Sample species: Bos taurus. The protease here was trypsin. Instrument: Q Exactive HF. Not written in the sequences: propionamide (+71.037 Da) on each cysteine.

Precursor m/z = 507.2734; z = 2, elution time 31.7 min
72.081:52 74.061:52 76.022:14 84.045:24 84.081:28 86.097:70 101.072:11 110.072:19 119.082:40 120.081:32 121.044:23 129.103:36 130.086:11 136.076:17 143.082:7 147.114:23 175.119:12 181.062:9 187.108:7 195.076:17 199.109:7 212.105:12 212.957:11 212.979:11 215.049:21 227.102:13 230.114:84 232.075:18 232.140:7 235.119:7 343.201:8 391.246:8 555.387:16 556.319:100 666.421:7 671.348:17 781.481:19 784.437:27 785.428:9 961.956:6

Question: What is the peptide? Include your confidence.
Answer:
#1 TQLDPNLGR (confidence 0.99)

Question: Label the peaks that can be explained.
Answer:
| m/z | ion |
|---|---|
| 74.06 | a1 |
| 84.05 | Q-NH3 immonium |
| 86.10 | L/I immonium |
| 101.07 | Q immonium |
| 175.12 | y1 |
| 212.11 | b2-H2O |
| 230.11 | b2 |
| 232.14 | y2 |
| 343.20 | b3 |
| 556.32 | y5 |
| 671.35 | y6 |
| 784.44 | y7 |

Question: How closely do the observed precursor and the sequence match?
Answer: Theoretical m/z 507.2724; mass error +2.1 ppm.

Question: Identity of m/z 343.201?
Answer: The ion observed at m/z 343.201 is b3. It represents the first 3 residues (TQL), charge 1+.

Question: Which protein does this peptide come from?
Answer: Carbonic anhydrase 4 (CA4, Q95323), residues 61 to 69.